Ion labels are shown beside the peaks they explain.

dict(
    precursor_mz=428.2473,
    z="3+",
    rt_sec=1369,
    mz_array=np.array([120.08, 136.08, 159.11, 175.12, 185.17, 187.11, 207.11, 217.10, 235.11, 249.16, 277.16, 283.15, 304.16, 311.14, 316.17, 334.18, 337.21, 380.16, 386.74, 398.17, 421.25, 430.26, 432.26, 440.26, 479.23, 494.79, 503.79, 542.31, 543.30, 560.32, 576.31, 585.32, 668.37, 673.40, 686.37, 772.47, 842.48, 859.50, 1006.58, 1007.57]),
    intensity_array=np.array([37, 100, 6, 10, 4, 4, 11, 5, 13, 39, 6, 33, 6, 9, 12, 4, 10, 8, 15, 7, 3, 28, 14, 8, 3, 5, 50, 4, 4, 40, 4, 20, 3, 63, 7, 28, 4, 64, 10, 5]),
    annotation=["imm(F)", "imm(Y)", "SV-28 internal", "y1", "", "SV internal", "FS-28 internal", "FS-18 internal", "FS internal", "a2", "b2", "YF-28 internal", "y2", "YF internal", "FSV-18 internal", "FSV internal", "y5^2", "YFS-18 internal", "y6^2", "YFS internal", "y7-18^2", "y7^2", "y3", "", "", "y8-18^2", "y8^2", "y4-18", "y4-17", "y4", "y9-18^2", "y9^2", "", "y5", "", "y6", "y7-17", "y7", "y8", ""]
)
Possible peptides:
  IYFSVIQKER (confidence 0.99)
Monoisotopic mass: 1281.7081 Da; Explained intensity: 96%; Backbone bonds with an ion: 9 of 9; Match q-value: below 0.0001; Source protein: CTP synthase (pyrG, A0A4P6HL46); Location: 95-104; Neutral mass: 1281.720 Da; Order not fixed by the main ion series: none

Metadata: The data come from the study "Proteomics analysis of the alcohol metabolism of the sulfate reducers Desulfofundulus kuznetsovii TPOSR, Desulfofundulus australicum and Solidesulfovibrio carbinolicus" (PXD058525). Conditions of this sample: material: cells; genotype: wild type; treatment: electron donor: ethanol; dose: 20 mM; medium: sulfate basal medium with cobalt and vitamin B12; time: mid-exponential phase. Digestion protease: trypsin. The mass spectrometer used was Orbitrap Exploris 480, with HCD as the fragmentation method.